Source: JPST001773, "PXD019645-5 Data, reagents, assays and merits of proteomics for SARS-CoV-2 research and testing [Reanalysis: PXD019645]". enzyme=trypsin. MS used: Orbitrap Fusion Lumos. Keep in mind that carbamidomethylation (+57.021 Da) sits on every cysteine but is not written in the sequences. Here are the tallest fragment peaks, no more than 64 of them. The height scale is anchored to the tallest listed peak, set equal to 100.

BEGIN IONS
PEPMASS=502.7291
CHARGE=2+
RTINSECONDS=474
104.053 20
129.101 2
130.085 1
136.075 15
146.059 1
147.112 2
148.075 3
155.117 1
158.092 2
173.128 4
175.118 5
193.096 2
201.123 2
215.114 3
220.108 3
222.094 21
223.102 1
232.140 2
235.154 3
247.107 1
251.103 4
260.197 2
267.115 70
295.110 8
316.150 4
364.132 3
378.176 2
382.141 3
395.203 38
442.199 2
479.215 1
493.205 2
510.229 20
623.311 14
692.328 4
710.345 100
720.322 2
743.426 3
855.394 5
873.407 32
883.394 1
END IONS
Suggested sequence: MYSIDYGR [99%]
Modified residues: none
Elemental formula: C44H65N11O14S
Theoretical neutral mass: 1003.4433 Da
Share of listed intensity explained: 88%
Backbone bonds with an ion: 7 of 7
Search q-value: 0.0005
Order not shown by the fragments: none
Peaks accounted for: 175.118 y1, 232.140 y2, 395.203 y3, 510.229 y4, 623.311 y5, 710.345 y6, 873.407 y7, 295.110 b2, 382.141 b3, 158.092 y1-NH3, 215.114 y2-NH3, 378.176 y3-NH3, 493.205 y4-NH3, 247.107 y4-NH3²⁺, 692.328 y6-H2O, 855.394 y7-H2O, 364.132 b3-H2O, 267.115 a2, 173.128 internal SI-CO, 201.123 internal SI, 251.103 internal YS, 316.150 internal SID, 479.215 internal YSID, 104.053 imm M, 136.075 imm Y